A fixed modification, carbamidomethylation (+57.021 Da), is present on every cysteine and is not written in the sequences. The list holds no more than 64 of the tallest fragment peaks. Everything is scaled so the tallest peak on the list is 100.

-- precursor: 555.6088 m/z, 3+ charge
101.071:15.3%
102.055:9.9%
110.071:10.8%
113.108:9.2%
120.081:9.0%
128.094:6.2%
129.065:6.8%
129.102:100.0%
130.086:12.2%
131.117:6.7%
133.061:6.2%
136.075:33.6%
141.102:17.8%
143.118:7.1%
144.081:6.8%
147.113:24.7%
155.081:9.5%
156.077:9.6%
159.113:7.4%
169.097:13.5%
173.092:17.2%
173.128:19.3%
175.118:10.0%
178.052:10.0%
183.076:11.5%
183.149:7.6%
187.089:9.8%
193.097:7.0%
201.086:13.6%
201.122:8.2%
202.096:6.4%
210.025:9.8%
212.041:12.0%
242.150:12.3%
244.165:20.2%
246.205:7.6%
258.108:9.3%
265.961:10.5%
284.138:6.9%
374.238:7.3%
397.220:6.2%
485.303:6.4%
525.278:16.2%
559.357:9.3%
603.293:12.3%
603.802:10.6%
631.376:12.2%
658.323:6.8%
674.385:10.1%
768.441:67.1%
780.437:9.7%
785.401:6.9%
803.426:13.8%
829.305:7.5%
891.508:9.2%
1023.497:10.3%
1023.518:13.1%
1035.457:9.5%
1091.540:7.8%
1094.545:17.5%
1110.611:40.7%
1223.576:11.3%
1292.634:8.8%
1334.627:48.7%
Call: EALQEAGYEDGKNLK, very high
Formula: C71H113N19O27 | Calculated mass: 1663.8053 Da | Precursor mass error: -0.5 ppm | Matched intensity: 44% | Cleavages seen: 9 of 14 | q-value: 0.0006 | Measured neutral mass: 1663.805 Da
Annotated peaks:
101.071: immonium Q
102.055: a1
129.102: y1-18
130.086: y1-17
136.075: immonium Y
147.113: y1
173.092: a2
183.076: b2-18
201.086: b2
258.108: EAG internal
374.238: y3
485.303: y4-17
559.357: y5
603.293: y11-18^2
674.385: y6
785.401: y7-18
803.426: y7
1023.518: y9
1094.545: y10
1223.576: y11
1334.627: y12-17

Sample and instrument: Peptides were generated by digestion with trypsin. These are deconvoluted peaks, so an ion of higher charge, the precursor included, can appear at its 1+ m/z.